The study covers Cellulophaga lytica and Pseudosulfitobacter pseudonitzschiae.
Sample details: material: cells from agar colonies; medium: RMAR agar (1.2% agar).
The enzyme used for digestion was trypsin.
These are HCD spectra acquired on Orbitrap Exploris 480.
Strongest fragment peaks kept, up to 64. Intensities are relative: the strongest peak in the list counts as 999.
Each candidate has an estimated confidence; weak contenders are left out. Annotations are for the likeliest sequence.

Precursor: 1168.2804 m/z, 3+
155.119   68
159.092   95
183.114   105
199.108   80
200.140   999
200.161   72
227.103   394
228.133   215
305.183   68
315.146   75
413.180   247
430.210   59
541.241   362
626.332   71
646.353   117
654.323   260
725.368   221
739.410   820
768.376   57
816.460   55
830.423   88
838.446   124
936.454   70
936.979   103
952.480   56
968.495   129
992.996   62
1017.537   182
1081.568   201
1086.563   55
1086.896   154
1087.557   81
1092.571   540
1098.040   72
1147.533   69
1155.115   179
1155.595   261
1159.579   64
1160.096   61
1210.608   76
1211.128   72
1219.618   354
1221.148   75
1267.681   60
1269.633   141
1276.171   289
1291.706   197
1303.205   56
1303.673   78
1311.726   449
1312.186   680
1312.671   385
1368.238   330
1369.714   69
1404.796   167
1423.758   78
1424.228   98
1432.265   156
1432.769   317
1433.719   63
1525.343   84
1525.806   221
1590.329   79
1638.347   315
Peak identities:
305.183  y_3
739.410  y_7
968.495  y_9
1081.568  y_10
1291.706  y_12
646.353  y_12(2+)
1404.796  y_13
1017.537  y_18(2+)
1155.115  y_20(2+)
1219.618  y_21(2+)
1276.171  y_22(2+)
1368.238  y_24(2+)
1432.265  y_25(2+)
1638.347  y_28(2+)
1092.571  y_28(3+)
228.133  b_2
768.376  b_6
952.480  b_8
1210.608  y_21-H2O(2+)
1211.128  y_21-NH3(2+)
1423.758  y_25-NH3(2+)
1098.040  b_18-NH3(2+)
200.140  a_2
199.108  internal-PE-CO
227.103  internal-PE
315.146  internal-WQ
413.180  internal-PEW
541.241  internal-PEWQ
654.323  internal-PEWQL
725.368  internal-PEWQLA
159.092  imm W
1432.769  y_25(2+) 13C
Putative peptide: NIPEWQLAIEFQNRFPDLPLINDPSHITGK (0.90)
Modifications: none
Molecular formula: C161H244N42O46
Calculated mass: 3501.8045 Da
Mass error: +4.2 ppm
Share of listed intensity explained: 65%
Cleavages seen: 13 of 29
From protein: chorismate mutase (Celly_1986, F0RDP7)
Position in protein: 178-207
Protein's organism: Cellulophaga lytica